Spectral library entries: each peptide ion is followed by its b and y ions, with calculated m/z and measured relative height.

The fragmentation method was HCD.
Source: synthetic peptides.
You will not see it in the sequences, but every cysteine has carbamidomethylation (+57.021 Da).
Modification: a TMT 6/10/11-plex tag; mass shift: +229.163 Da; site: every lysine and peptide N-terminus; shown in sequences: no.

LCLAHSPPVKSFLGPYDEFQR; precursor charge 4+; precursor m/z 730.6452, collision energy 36
175.119	13	y1
303.178	2	y2
343.254	8	b1
412.736	39	b5^2
450.246	8	y3
456.252	35	b6^2
477.719	5	y7^2
503.285	20	b2
504.779	9	b7^2
506.230	1	y8^2
550.325	1	b11^3
579.289	25	y4
599.348	2	b12^3
616.369	35	b3
637.043	2	b13^3
638.010	3	y14^3
656.050	1	b14^3
670.361	32	y15^3
687.406	100	b4
688.401	33	b15^3
694.315	6	y5
824.112	1	b18^3
824.465	19	b5
857.379	6	y6
858.451	9	y12^2
898.518	2	b12^2
907.986	6	y13^2
911.497	19	b6
915.821	2	b20^3
954.432	13	y7
955.060	2	b13^2
956.512	48	y14^2
983.571	2	b14^2
1005.038	86	y15^2
1008.550	1	b7
1011.453	31	y8
1048.554	26	y16^2
1117.084	2	y17^2
1124.537	14	y9
1271.605	3	y10
1358.638	7	y11

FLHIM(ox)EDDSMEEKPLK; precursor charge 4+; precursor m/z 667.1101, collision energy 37
293.710	3	y3^2
314.194	70	b3^2
370.736	22	b4^2
376.276	28	y1
377.239	21	b1
444.254	22	b5^2
472.339	26	y4^2
489.360	5	y2
490.323	83	b2
508.775	6	b6^2
536.860	21	y5^2
566.289	8	b7^2
586.413	63	y3
601.381	24	y6^2
623.802	8	b8^2
627.382	100	b3
642.658	1	y12^3
666.902	80	y7^2
680.353	1	y13^3
694.009	3	b13^3
710.418	48	y8^2
726.039	1	y14^3
740.466	15	b4
767.931	30	y9^2
797.360	2	b11^2
825.445	35	y10^2
887.501	2	b5
889.966	43	y11^2
943.670	3	y4
963.484	11	y12^2
1020.026	2	y13^2
1072.713	2	y5
1201.756	1	y6

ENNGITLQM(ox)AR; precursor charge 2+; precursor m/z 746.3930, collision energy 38
175.119	100	y1
246.156	33	y2
359.213	83	b1
473.256	33	b2
587.299	33	b3
644.320	67	b4
757.404	100	b5
858.452	83	b6
971.536	50	b7
1099.594	33	b8

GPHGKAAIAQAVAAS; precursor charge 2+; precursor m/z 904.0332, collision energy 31
287.192	2	b1
521.303	3	b3
539.332	8	b7^2
595.874	16	b8^2
631.393	15	b9^2
695.422	48	b10^2
730.941	97	b11^2
760.941	1	y14^2
780.475	100	b12^2
815.993	84	b13^2
851.512	55	b14^2
935.583	1	b5
1006.620	2	b6
1077.657	3	b7
1190.741	2	b8
1261.778	1	b9

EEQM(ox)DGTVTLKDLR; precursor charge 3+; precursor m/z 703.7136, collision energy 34
175.119	13	y1
288.203	100	y2
359.213	6	b1
403.230	2	y3
437.290	1	y5^2
487.813	1	y6^2
488.255	5	b2
537.348	2	y7^2
616.382	17	y9^2
673.896	2	y10^2
878.376	2	b5
911.469	8	b12^2

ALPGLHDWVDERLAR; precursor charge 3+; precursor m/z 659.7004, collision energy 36
175.119	51	y1
246.156	8	y2
258.174	18	y4^2
301.207	53	b1
322.696	91	y5^2
359.240	14	y3
380.209	5	y6^2
409.758	12	b6^2
414.291	66	b2
467.271	60	b7^2
515.341	4	y4
522.783	100	y8^2
568.366	37	b4
580.296	5	y9^2
644.384	22	y5
648.826	12	y10^2
667.359	8	b10^2
681.450	66	b5
733.879	6	y12^2
759.411	5	y6
782.405	36	y13^2
838.947	7	y14^2
901.991	10	b14^2
933.536	25	b7
1044.558	5	y8
1333.710	5	b10

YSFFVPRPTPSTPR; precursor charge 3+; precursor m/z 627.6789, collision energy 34
175.119	54	y1
272.172	27	y2
279.156	7	y5^2
373.219	4	y3
378.206	16	y7^2
393.234	28	b1
460.251	2	y4
480.266	15	b2
504.783	23	y9^2
554.317	5	y10^2
557.304	32	y5
563.816	76	b7^2
612.342	22	b8^2
658.352	4	y6
662.866	15	b9^2
701.385	10	y12^2
711.393	12	b10^2
744.902	32	y13^2
754.909	20	b11^2
755.405	100	y7
774.402	74	b4
805.432	40	b12^2
853.959	10	b13^2
873.471	42	b5

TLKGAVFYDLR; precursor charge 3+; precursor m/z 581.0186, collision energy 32
175.119	4	y1
288.203	65	y2
331.218	1	b1
401.284	2	b3^2
429.794	1	b4^2
465.313	4	b5^2
514.847	6	b6^2
588.381	6	b7^2
669.913	3	b8^2
705.919	2	y10^2
727.426	100	b9^2
783.968	2	b10^2
1297.747	3	y9

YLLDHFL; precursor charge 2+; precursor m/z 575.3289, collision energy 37
279.170	5	y2
393.234	7	b1
416.229	2	y3
436.247	17	b5^2
506.318	12	b2
509.782	1	b6^2
619.402	10	b3
734.429	100	b4
871.488	6	b5

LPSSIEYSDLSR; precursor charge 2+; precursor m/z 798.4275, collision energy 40
175.119	68	y1
262.151	13	y2
343.254	89	b1
375.235	100	y3
440.307	2	b2
490.262	10	y4
527.339	6	b3
577.294	8	y5
614.371	25	b4
727.455	15	b5
740.357	30	y6
856.498	25	b6
869.400	14	y7
982.484	5	y8
1019.561	3	b7
1069.516	8	y9
1156.548	12	y10
1221.620	10	b9
1253.601	69	y11

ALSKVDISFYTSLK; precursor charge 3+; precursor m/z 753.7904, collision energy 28
301.207	4	b1
376.276	11	y1
414.291	2	b2
429.794	2	b4^2
479.328	5	b5^2
489.360	5	y2
536.842	100	b6^2
576.392	9	y3
593.384	15	b7^2
636.900	14	b8^2
677.440	12	y4
710.434	18	b9^2
791.966	15	b10^2
840.503	7	y5
842.490	8	b11^2
886.006	3	b12^2
942.548	2	b13^2
980.082	3	y13^2
987.571	3	y6
1074.603	4	y7
1187.687	12	y8